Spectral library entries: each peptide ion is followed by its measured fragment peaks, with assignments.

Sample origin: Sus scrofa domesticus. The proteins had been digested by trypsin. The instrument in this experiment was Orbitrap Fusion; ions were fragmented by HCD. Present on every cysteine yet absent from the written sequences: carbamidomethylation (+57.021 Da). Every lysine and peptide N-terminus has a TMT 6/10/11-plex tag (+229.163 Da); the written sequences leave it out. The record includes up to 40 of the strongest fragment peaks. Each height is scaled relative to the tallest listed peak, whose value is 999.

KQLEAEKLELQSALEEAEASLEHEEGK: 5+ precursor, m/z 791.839
102.055 134 E immonium
110.071 584 H immonium
173.495 242
201.087 135 int EA
230.170 453 whole tag
243.134 111 int LE
267.108 238 int EH
358.247 109 b2^2
376.275 195 y1
414.724 531 y5^2
433.297 547 y2
479.310 190 b4^2
562.339 820 y3
586.363 513 b9^3
614.821 120 y9^2
624.058 253 b10^3
657.412 128
666.744 516 b11^3
673.371 117 y4-H2O
689.751 330
691.381 999 y4
695.754 602 b12^3
710.101 117
713.430 471
719.433 619 b13^3
757.128 435 b14^3
800.142 599 b15^3
828.439 547 y5
843.155 522 b16^3
866.834 180 b17^3
879.040 311 b9^2
909.848 163 b18^3
935.583 213 b10^2
957.481 244 y6
999.609 242 b11^2
1043.127 146 b12^2
1070.140 117 b13-NH3^2
1078.645 255 b13^2
1135.185 151 b14^2
1199.708 110 b15^2
Confidence in the match: confident